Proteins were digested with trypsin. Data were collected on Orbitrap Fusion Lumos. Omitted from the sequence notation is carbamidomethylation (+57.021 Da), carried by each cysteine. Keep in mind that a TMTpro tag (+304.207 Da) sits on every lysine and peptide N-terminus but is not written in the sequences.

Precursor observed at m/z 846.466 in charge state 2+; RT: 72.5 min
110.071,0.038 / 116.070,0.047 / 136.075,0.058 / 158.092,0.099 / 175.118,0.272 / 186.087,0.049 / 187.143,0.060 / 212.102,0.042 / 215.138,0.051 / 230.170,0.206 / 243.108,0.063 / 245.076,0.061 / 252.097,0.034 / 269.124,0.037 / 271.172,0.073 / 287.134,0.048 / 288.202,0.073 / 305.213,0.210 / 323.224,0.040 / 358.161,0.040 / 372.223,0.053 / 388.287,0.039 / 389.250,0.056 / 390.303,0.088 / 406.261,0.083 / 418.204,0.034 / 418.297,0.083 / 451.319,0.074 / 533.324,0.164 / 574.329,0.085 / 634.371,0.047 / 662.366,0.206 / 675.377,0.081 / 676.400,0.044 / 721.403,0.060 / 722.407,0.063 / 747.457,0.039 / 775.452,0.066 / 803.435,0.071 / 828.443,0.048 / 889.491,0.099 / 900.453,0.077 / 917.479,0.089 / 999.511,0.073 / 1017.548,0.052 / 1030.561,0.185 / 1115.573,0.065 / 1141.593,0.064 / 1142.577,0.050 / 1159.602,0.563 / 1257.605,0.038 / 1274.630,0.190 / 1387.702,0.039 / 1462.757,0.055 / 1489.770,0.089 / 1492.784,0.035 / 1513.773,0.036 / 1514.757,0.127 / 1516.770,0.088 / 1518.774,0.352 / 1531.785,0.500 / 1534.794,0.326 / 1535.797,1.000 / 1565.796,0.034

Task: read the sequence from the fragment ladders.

Precursor neutral mass is 1690.917 Da (m/z 846.466, charge state 2+).

The y series is read from the C-terminus and starts from water plus a proton (19.018):
y1 175.118: +156.100 = R
y2 288.202: +113.084 = L/I
y3 389.250: +101.048 = T
y5 574.329: +185.079 = perhaps A + N, or G + Q (order unknown)
y6 675.377: +101.048 = T
y7 803.435: +128.058 = Q
y8 917.479: +114.044 = N
y9 1030.561: +113.082 = L/I
y10 1159.602: +129.041 = E
y11 1274.630: +115.028 = D
Gap between the last y ion and the whole peptide (MH+): 417.29 = L/I with the terminal +304.21

b-ion ladder, read starting at the N-terminus, from a single proton (1.007):
b1 418.297: +417.290 = L/I with the terminal +304.21
b2 533.324: +115.027 = D
b3 662.366: +129.042 = E
b4 775.452: +113.086 = L/I
b5 889.491: +114.039 = N
b6 1017.548: +128.057 = Q

Result: LDELNQT(185.079 Da)TLR, incomplete where a mass is shown. L = Leu or Ile.

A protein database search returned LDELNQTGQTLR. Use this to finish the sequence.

Gap 185.079 -> GQ (185.080)
Its calculated mass is 1690.917 Da, and the precursor gives 1690.917.

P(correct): 0.99
Labelled peaks:
y1 +R 175.118
y2 +L 288.202
y3 +T 389.250
y5 +GQ 574.329
y6 +T 675.377
y7 +Q 803.435
y8 +N 917.479
y9 +L 1030.561
y10 +E 1159.602
y11 +D 1274.630
b1 +L 418.297
b2 +D 533.324
b3 +E 662.366
b4 +L 775.452
b5 +N 889.491
b6 +Q 1017.548
y1-NH3 158.092
y2-NH3 271.172
y3-NH3 372.223
y8-NH3 900.453
y10-H2O 1141.593
y10-NH3 1142.577
y11-NH3 1257.605
b10-NH3 1387.702
a1 390.303
a3 634.371
a4 747.457
internal GQ 186.087
internal TL-CO 187.143
internal TL 215.138
internal NQ 243.108
internal DE 245.076
internal QTG-H2O 269.124
internal QTG 287.134
internal DEL 358.161
tag ion 305.213